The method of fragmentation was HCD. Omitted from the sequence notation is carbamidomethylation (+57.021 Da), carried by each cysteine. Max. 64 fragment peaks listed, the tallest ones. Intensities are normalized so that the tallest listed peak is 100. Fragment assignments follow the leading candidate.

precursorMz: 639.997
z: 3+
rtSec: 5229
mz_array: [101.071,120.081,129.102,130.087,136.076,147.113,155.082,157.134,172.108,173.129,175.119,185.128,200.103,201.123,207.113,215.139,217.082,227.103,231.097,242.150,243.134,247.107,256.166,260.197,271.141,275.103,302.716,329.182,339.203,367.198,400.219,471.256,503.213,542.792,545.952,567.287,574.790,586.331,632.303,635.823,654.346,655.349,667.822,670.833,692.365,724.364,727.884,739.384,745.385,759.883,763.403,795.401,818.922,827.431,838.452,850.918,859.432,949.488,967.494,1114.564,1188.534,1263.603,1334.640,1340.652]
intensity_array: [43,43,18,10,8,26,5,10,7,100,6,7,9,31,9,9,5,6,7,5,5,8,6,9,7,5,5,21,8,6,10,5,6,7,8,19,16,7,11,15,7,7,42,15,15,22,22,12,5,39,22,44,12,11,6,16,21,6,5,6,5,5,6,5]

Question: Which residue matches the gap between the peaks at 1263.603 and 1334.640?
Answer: Gap 71.037: alanine (A), residue mass 71.037.

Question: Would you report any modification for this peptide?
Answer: Yes, the following: oxidation on M15.

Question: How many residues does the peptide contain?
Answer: The peptide is 18 residues long.

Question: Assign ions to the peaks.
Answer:
173.129	a2+
795.401	y15++
101.071	imm(Q)
667.822	y12++
759.883	y14++
201.123	b2+
147.113	y1+
727.884	y14-CH4SO++
763.403	y15-CH4SO++
724.364	y13++
329.182	b3+
859.432	y16++
129.102	y1-H2O+
574.790	y10++
850.918	y16-NH3++
635.823	y12-CH4SO++
692.365	y13-CH4SO++
632.303	y11++
827.431	y16-CH4SO++
130.087	y1-NH3+
400.219	b4+
157.134	AI-CO internal
200.103	QA internal
260.197	y2+
542.792	y10-CH4SO++
271.141	QAA internal
172.108	QA-CO internal
185.128	AI internal
1334.640	y12+
256.166	AAI internal
242.150	LQ internal
1263.603	y11+
471.256	b5+

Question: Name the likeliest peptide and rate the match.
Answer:
1. SLQAAIADAEQRGEM[Oxidation]ALK	99%

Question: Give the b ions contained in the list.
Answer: b2, b3, b4 and b5.

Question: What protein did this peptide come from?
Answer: Keratin, type II cytoskeletal 6C (KRT6C, P48668), residues 404 to 421.